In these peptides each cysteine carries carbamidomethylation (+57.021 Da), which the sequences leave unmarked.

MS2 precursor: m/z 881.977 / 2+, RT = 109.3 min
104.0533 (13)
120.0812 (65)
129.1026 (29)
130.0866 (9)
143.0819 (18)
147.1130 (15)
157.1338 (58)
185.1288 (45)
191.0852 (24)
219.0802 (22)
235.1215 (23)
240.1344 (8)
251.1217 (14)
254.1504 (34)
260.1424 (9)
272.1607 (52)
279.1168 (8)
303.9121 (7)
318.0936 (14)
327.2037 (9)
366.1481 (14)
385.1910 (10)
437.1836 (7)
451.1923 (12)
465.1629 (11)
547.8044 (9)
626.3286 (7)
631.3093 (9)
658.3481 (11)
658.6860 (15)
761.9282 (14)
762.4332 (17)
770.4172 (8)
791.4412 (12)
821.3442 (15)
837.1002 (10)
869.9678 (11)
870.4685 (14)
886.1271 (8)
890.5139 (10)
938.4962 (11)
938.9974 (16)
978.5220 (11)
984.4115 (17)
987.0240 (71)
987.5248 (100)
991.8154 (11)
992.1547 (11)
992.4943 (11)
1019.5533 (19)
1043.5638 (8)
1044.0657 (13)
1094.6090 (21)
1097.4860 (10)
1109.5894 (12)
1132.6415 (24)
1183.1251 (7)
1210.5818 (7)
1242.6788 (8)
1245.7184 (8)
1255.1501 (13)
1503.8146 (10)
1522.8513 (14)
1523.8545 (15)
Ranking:
1) MKEEIIEVFVQELR (90%)
Molecular formula: C79H131N19O24S | Calculated mass: 1761.9335 Da | Share of listed intensity explained: 16% | Protein: Vasodilator-stimulated phosphoprotein (Vasp, P70460) | Protein positions: 357-370 | Organism: Mus musculus
Peak identities:
104.0533 (13) M immonium
120.0812 (65) F immonium
129.1026 (29) none
130.0866 (9) none
143.0819 (18) none
147.1130 (15) none
157.1338 (58) none
185.1288 (45) none
191.0852 (24) none
219.0802 (22) none
235.1215 (23) none
240.1344 (8) none
251.1217 (14) none
254.1504 (34) none
260.1424 (9) b2
272.1607 (52) none
279.1168 (8) none
303.9121 (7) none
318.0936 (14) none
327.2037 (9) none
366.1481 (14) none
385.1910 (10) none
437.1836 (7) none
451.1923 (12) none
465.1629 (11) none
547.8044 (9) none
626.3286 (7) none
631.3093 (9) b5
658.3481 (11) none
658.6860 (15) none
761.9282 (14) none
762.4332 (17) none
770.4172 (8) none
791.4412 (12) y6
821.3442 (15) none
837.1002 (10) none
869.9678 (11) none
870.4685 (14) none
886.1271 (8) none
890.5139 (10) y7
938.4962 (11) none
938.9974 (16) none
978.5220 (11) none
984.4115 (17) none
987.0240 (71) none
987.5248 (100) none
991.8154 (11) none
992.1547 (11) none
992.4943 (11) none
1019.5533 (19) y8
1043.5638 (8) none
1044.0657 (13) none
1094.6090 (21) none
1097.4860 (10) none
1109.5894 (12) none
1132.6415 (24) y9
1183.1251 (7) none
1210.5818 (7) none
1242.6788 (8) none
1245.7184 (8) y10
1255.1501 (13) none
1503.8146 (10) y12
1522.8513 (14) none
1523.8545 (15) none

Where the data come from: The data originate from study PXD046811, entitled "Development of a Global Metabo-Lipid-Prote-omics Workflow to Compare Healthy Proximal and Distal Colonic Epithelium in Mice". The sample under study is from Mus musculus. Proteins were proteolysed with trypsin. Recorded with HCD fragmentation (instrument: Q Exactive HF-X).